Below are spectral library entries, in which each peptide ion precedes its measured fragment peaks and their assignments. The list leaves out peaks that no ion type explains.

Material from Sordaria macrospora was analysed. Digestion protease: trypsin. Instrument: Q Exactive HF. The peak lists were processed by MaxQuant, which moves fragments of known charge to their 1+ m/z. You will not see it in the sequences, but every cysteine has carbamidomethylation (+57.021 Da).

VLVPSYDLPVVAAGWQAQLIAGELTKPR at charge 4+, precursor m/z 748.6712
213.160 95 b2
244.109 11 int. GW
272.172 32 y2
296.197 9 int. PVV
312.229 23 b3
315.145 11 int. WQ
367.234 8 int. PVVA
372.167 10 int. GWQ
400.267 9 y3
443.202 11 int. AGWQ
463.183 65 int. PSYD
501.317 10 y4
514.242 13 int. WQAQ
576.267 42 int. PSYDL
614.399 17 y5
673.321 13 int. PSYDLP
774.406 17 b7
800.467 60 y7
887.490 36 b8
984.550 12 b9
984.585 81 y9
1083.611 15 b10
1097.671 51 y10
1225.731 42 y11
1296.766 84 y12
1407.810 24 y13-NH3
1424.816 19 y13
1610.905 26 y14
1667.927 100 y15
1738.963 67 y16
1810.002 79 y17
1909.068 61 y18
2105.191 91 y20
Confidence: 0.99

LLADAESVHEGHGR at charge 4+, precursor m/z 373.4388
110.072 43 imm. H
175.119 48 y1
199.181 50 a2
227.176 15 b2
232.140 7 y2
426.219 31 y4
439.716 30 y8++
555.265 31 y5
692.322 100 y6
1078.503 28 y10
1175.519 9 y11-H2O
1193.534 18 y11
Confidence: 0.99

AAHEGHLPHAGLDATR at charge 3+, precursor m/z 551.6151
115.087 7 a2
175.120 25 y1
280.141 18 b3
308.172 9 int. GHL
324.131 21 int. HEG
347.204 31 y3
437.214 10 int. EGHL
462.235 13 y4
502.252 18 b10-H2O++
603.267 23 b6
632.337 42 y6
687.352 11 y13++
703.375 66 y7
840.434 45 y8
937.488 100 y9
950.459 13 b9
1244.659 13 y12
1355.681 10 y13-H2O
1510.752 76 y14
1581.788 18 y15
Confidence: 0.99

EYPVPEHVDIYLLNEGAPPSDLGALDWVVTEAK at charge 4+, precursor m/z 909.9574
265.119 12 a2
293.114 4 b2
300.120 5 int. PSD
301.113 8 int. NEG
360.192 6 int. YPV
397.173 32 int. PPSD
413.201 5 int. PSDL
448.241 15 y4
510.255 6 int. PPSDL
547.311 14 y5
567.280 8 int. PPSDLG
646.383 10 y6
832.460 16 y7
947.485 31 y8
951.457 5 b8
1060.571 17 y9
1131.604 5 y10
1151.571 7 a10
1161.562 7 b10-H2O
1179.571 6 b10
1188.628 20 y11
1324.629 9 b11-H2O
1342.631 13 b11
1437.709 7 b12-H2O
1455.721 9 b12
1568.806 7 b13
1600.820 5 y15
1679.868 7 y16-H2O
1697.878 100 y16
1922.938 5 b17-NH3
1939.959 5 b17
1940.948 8 b17 isotope
Confidence: 0.99